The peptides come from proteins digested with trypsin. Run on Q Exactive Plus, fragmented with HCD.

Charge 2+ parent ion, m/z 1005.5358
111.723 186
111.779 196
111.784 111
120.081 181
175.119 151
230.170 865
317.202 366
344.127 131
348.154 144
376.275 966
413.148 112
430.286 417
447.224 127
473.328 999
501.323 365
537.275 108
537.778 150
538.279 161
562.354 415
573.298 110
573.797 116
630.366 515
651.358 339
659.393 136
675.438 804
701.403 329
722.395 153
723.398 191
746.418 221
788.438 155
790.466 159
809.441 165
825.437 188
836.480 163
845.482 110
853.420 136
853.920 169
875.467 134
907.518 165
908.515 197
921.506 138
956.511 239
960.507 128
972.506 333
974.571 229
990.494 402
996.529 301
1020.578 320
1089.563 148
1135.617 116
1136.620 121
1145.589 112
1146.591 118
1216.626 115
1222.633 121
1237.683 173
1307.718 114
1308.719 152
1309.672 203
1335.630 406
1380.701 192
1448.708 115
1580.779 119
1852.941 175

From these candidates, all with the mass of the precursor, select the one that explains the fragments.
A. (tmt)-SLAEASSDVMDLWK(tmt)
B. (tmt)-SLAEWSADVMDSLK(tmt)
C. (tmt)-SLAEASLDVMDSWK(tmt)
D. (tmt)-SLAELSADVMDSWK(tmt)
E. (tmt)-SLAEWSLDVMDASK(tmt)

(tmt)-SLAEASSDVMDLWK(tmt), choice A.

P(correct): 99%
Ion assignments:
376.275: y1 +K(tmt)
562.354: y2 +W
675.438: y3 +L
790.466: y4 +D
921.506: y5 +M
1020.578: y6 +V
1222.633: y8 +SD
1309.672: y9 +S
1380.701: y10 +A
1580.779: y12 +AE
317.202: b1 +(tmt)-S
430.286: b2 +L
501.323: b3 +A
630.366: b4 +E
701.403: b5 +A
788.438: b6 +S
875.467: b7 +S
990.494: b8 +D
1089.563: b9 +V
1335.630: b11 +MD
1448.708: b12 +L
473.328: a3
996.529: precursor-H2O²⁺
230.170: intact tag